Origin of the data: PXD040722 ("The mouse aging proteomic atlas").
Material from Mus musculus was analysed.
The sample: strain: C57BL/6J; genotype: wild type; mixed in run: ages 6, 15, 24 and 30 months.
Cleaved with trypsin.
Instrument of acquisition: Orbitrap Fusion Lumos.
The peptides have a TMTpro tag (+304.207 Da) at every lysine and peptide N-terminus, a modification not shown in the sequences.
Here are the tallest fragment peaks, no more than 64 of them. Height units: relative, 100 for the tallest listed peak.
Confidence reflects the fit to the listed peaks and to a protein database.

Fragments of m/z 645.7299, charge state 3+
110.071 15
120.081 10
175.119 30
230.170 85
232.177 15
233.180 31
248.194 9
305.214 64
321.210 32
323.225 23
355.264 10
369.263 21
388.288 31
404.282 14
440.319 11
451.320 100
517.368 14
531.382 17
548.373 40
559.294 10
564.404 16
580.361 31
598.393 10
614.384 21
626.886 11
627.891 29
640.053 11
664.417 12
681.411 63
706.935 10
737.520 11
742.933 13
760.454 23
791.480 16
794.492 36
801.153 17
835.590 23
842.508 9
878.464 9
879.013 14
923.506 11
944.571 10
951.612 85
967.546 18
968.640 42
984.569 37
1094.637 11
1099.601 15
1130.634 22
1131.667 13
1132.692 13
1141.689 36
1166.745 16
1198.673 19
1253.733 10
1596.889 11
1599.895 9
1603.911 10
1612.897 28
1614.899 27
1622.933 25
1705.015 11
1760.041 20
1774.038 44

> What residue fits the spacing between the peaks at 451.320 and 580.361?
Measured gap 129.041 versus residue mass 129.043: a match to glutamate (E).

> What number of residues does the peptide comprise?
The peptide is 8 residues long.

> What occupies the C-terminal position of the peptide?
The residue is lysine (K).

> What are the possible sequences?
KVDW(kyn)LTEK, 90%

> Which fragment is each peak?
| m/z | ion |
|---|---|
| 451.320 | y1 |
| 580.361 | y2 |
| 681.411 | y3 |
| 794.492 | y4 |
| 984.569 | y5 |
| 1099.601 | y6 |
| 1198.673 | y7 |
| 737.520 | b1 |
| 369.263 | b1++ |
| 951.612 | b3 |
| 1141.689 | b4 |
| 627.891 | b5++ |
| 742.933 | b7++ |
| 967.546 | y5-NH3 |
| 640.053 | p-NH3+++ |
| 305.214 | cleaved tag |

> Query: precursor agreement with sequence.
m/z calculated: 645.7292. Resulting error: +1.0 ppm.

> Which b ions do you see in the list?
b1, b3, b4, b5 and b7.

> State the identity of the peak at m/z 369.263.
The peak at m/z 369.263 comes from b1++, that is, the first residue (K), charge 2+.